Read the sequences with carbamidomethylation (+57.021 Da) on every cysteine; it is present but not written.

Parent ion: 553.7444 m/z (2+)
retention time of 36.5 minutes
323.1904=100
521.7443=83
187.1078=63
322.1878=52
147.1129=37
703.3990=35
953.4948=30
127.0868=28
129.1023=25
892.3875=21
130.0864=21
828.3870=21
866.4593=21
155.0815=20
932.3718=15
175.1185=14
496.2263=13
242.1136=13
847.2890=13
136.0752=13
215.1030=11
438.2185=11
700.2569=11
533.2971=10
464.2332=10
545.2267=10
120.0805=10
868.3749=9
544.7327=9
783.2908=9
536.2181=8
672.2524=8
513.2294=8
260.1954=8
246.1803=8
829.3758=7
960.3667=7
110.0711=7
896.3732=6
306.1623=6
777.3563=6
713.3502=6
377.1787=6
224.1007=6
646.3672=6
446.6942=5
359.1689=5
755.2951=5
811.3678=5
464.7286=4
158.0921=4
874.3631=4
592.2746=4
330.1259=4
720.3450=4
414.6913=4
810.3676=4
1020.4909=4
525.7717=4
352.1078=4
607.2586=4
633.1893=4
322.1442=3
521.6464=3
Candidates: no confident match

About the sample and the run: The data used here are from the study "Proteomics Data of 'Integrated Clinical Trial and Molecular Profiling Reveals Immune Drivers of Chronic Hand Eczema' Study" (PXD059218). Derived from Homo sapiens. Sample conditions: material: skin. Cleaved with trypsin. Acquired on Orbitrap Exploris 480 with HCD.